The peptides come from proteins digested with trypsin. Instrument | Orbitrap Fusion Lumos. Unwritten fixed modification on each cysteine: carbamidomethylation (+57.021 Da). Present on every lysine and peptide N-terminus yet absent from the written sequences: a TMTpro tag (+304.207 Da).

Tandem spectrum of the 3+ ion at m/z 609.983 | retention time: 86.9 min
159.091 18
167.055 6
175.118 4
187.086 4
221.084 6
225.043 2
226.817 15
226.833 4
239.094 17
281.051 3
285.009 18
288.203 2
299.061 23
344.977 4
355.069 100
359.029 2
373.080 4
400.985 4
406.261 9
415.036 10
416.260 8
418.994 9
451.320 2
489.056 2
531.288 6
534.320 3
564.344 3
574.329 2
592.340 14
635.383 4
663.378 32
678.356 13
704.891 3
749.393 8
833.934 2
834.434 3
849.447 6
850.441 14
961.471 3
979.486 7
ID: TWAWETAFDQIR
Certainty: 99%
Mods: only the fixed ones; Formula: C79[13C]7H123N19[15N]2O23; Calculated monoisotopic mass: 1826.9276 Da; Intensity explained: 37%; Backbone bonds with an ion: 11 of 11; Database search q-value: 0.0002; Measured neutral mass: 1826.927 Da
Peaks accounted for:
| m/z | ion |
|---|---|
| 159.091 | W immonium |
| 175.118 | y1 |
| 288.203 | y2 |
| 406.261 | b1 |
| 416.260 | y3 |
| 531.288 | y4 |
| 564.344 | a2 |
| 574.329 | b2-H2O |
| 592.340 | b2 |
| 635.383 | a3 |
| 663.378 | b3 |
| 678.356 | y5 |
| 749.393 | y6 |
| 850.441 | y7 |
| 961.471 | y8-H2O |
| 979.486 | y8 |